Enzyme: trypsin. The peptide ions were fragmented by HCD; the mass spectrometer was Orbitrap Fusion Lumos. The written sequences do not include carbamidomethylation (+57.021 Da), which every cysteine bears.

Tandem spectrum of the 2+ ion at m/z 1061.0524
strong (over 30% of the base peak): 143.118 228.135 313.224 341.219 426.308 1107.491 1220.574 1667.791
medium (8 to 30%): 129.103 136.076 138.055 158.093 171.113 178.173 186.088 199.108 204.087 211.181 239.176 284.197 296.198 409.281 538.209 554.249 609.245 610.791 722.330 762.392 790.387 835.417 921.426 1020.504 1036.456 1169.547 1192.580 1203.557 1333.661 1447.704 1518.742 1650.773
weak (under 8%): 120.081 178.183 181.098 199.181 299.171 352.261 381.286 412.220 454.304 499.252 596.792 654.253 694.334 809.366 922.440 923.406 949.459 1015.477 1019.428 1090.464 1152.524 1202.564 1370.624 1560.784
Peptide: GIGLIPTVNSPGHMDAILNAM
Estimated confidence: 0.90
Not ruled out: -
Mods: none; Theoretical neutral mass: 2120.0758 Da; Precursor mass error: +6.8 ppm; Bonds covered: 8 of 20; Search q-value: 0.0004; Neutral mass: 2120.090 Da; Termini: one end was not made by the enzyme; Order taken from the database: G1-I2, P6-V8, N9-S10, P11-G12, H13-A16, I17-M21
Annotated peaks: 228.14 is b3, 313.22 is a4, 341.22 is b4, 426.31 is a5, 1667.79 is y16, 143.12 is a2, 171.11 is b2, 1169.55 is y11, 609.25 is int. PGHMDA, 1650.77 is y16-NH3, 538.21 is int. PGHMD, 284.20 is int. IGL, 499.25 is int. PTVNS, 299.17 is int. LNA, 454.30 is b5, 1370.62 is y13, 412.22 is int. PTVN, 1015.48 is y9, 1152.52 is y11-NH3, 1560.78 is b16